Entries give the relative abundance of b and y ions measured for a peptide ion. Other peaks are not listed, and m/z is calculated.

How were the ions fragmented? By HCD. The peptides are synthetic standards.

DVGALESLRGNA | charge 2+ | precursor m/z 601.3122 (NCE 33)
204.098=1 [y2]
215.103=48 [b2]
261.119=1 [y3]
272.124=100 [b3]
343.161=47 [b4]
417.220=11 [y4]
430.235=3 [y8²⁺]
456.245=6 [b5]
465.754=1 [y9²⁺]
494.265=1 [y10²⁺]
530.305=11 [y5]
585.288=1 [b6]
617.337=52 [y6]
672.320=1 [b7]
746.379=71 [y7]
859.463=51 [y8]
930.500=10 [y9]
941.505=3 [b9]
987.522=53 [y10]
998.527=1 [b10]

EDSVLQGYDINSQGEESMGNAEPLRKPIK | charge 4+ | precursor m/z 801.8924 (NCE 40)
147.113=59 [y1]
245.077=35 [b2]
260.197=9 [y2]
332.109=40 [b3]
357.250=50 [y3]
431.177=21 [b4]
485.345=15 [y4]
611.867=13 [y11²⁺]
641.446=13 [y5]
677.387=11 [y12²⁺]
720.903=17 [y13²⁺]
729.341=17 [b7]
785.424=15 [y14²⁺]
851.583=100 [y7]
878.457=21 [y16²⁺]
980.625=13 [y8]
986.002=10 [y18²⁺]
1051.662=18 [y9]
1222.727=40 [y11]
1353.767=17 [y12]

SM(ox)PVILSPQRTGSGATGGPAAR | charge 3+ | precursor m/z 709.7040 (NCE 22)
235.075=28 [b2]
315.172=1 [y7²⁺]
332.127=1 [b3]
431.196=10 [b4]
471.267=1 [y5]
528.289=3 [y6]
544.280=7 [b5]
579.802=1 [y13²⁺]
629.337=2 [y7]
642.342=1 [b12²⁺]
657.364=4 [b6]
685.858=1 [b13²⁺]
692.358=18 [y15²⁺]
700.374=2 [y8]
714.369=1 [b14²⁺]
735.874=26 [y16²⁺]
744.396=2 [b7]
749.888=1 [b15²⁺]
757.395=2 [y9]
792.416=37 [y17²⁺]
800.412=1 [b16²⁺]
844.427=1 [y10]
848.958=33 [y18²⁺]
898.492=4 [y19²⁺]
901.449=1 [y11]
947.019=100 [y20²⁺]

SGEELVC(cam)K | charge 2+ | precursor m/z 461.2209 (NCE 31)
145.061=51 [b2]
147.113=61 [y1]
260.152=3 [y4²⁺]
274.103=30 [b3]
307.143=100 [y2]
403.146=13 [b4]
406.212=62 [y3]
516.230=6 [b5]
519.296=45 [y4]
615.298=4 [b6]
648.339=59 [y5]
775.329=7 [b7]
777.381=21 [y6]
834.403=25 [y7]

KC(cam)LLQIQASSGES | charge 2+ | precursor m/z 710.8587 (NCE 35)
106.050=22 [y1]
235.092=12 [y2]
289.133=23 [b2]
292.114=15 [y3]
378.725=16 [b6²⁺]
379.146=17 [y4]
402.217=31 [b3]
442.755=19 [b7²⁺]
466.178=14 [y5]
478.273=18 [b8²⁺]
515.301=41 [b4]
537.215=10 [y6]
643.360=100 [b5]
665.274=9 [y7]
756.444=77 [b6]
884.502=43 [b7]
955.539=36 [b8]
1042.571=13 [b9]
1186.625=7 [b11]

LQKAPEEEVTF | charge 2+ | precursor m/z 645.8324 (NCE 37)
166.086=83 [y1]
242.150=41 [b2]
267.134=100 [y2]
269.671=1 [b5²⁺]
334.192=2 [b6²⁺]
366.202=1 [y3]
370.245=9 [b3]
398.714=5 [b7²⁺]
441.282=46 [b4]
463.235=7 [b8²⁺]
495.245=1 [y4]
512.769=1 [b9²⁺]
538.335=1 [b5]
624.288=1 [y5]
796.420=5 [b7]
850.383=2 [y7]
921.420=1 [y8]
925.463=15 [b8]
1024.531=3 [b9]
1049.515=2 [y9]

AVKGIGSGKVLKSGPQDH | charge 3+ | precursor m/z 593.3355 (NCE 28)
156.077=36 [y1]
171.113=9 [b2]
271.104=8 [y2]
299.208=5 [b3]
356.229=10 [b4]
384.685=3 [y7²⁺]
399.745=1 [b9²⁺]
441.227=5 [y8²⁺]
449.279=5 [b10²⁺]
469.313=9 [b5]
490.762=6 [y9²⁺]
496.215=6 [y4]
505.821=5 [b11²⁺]
553.237=10 [y5]
554.809=2 [y10²⁺]
569.869=6 [b12²⁺]
583.320=3 [y11²⁺]
613.385=4 [b13²⁺]
626.836=5 [y12²⁺]
640.269=26 [y6]
655.347=38 [y13²⁺]
711.889=14 [y14²⁺]
740.399=100 [y15²⁺]
754.451=2 [b16²⁺]
768.363=14 [y7]
798.483=5 [b9]
804.447=47 [y16²⁺]
811.965=15 [b17²⁺]
881.448=10 [y8]
897.552=3 [b10]
980.516=4 [y9]
1010.636=3 [b11]

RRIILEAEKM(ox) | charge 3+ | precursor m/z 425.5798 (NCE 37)
157.108=8 [b2²⁺]
166.053=45 [y1]
213.650=3 [b3²⁺]
270.192=6 [b4²⁺]
294.148=8 [y2]
326.734=11 [b5²⁺]
391.256=100 [b6²⁺]
423.191=1 [y3]
426.294=5 [b3]
426.774=40 [b7²⁺]
491.296=62 [b8²⁺]
494.228=2 [y4]
539.378=3 [b4]
555.343=22 [b9²⁺]
623.271=1 [y5]
652.462=3 [b5]
736.355=1 [y6]
781.504=10 [b6]
852.541=6 [b7]
981.584=3 [b8]

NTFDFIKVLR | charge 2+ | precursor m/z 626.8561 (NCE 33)
175.119=23 [y1]
216.098=44 [b2]
288.203=14 [y2]
314.729=2 [y5²⁺]
363.166=6 [b3]
387.271=27 [y3]
388.263=16 [y6²⁺]
445.777=13 [y7²⁺]
478.193=13 [b4]
515.366=50 [y4]
519.311=61 [y8²⁺]
569.835=41 [y9²⁺]
625.262=4 [b5]
628.450=43 [y5]
775.519=60 [y6]
890.546=100 [y7]
965.509=4 [b8]
1037.614=90 [y8]
1138.662=4 [y9]